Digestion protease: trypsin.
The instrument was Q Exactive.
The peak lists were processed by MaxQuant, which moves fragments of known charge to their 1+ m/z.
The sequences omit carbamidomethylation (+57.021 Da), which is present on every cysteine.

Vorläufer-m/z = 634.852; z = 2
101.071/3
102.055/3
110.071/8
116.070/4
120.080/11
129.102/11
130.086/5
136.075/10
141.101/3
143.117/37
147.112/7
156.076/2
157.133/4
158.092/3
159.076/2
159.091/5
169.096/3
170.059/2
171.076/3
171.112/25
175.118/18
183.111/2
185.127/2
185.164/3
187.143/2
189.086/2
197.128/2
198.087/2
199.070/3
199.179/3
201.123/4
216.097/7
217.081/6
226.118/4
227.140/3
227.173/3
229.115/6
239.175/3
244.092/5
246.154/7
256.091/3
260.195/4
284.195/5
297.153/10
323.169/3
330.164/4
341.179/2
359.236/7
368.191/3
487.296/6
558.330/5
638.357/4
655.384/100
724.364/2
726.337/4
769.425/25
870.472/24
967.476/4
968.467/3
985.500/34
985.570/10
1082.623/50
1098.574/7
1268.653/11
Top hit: GLLDTNPAQLAR
Reliability: 0.99
Could also be: -
PTMs: none
Monoisotopic mass: 1267.6884 Da
Share of listed intensity explained: 66%
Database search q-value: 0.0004
Precursor neutral mass: 1267.689 Da
Order not shown by the fragments: G1-L2
Fragment assignments: 101.071 immonium Q, 141.101 int. PA-CO, 143.117 a2, 157.133 int. LA-CO, 158.092 y1-NH3, 169.096 int. PA, 171.112 b2, 175.118 y1, 185.127 int. LA, 189.086 int. DT-CO, 198.087 int. TN-H2O, 199.070 int. DT-H2O, 199.179 int. LL-CO, 201.123 int. LD-CO, 216.097 int. TN, 217.081 int. DT, 227.173 int. LL, 229.115 int. LD, 246.154 y2, 284.195 b3, 297.153 int. PAQ, 330.164 int. LDT, 359.236 y3, 487.296 y4, 558.330 y5, 638.357 y6-NH3, 655.384 y6, 769.425 y7, 870.472 y8, 968.467 y9-NH3, 985.500 y9, 1098.574 y10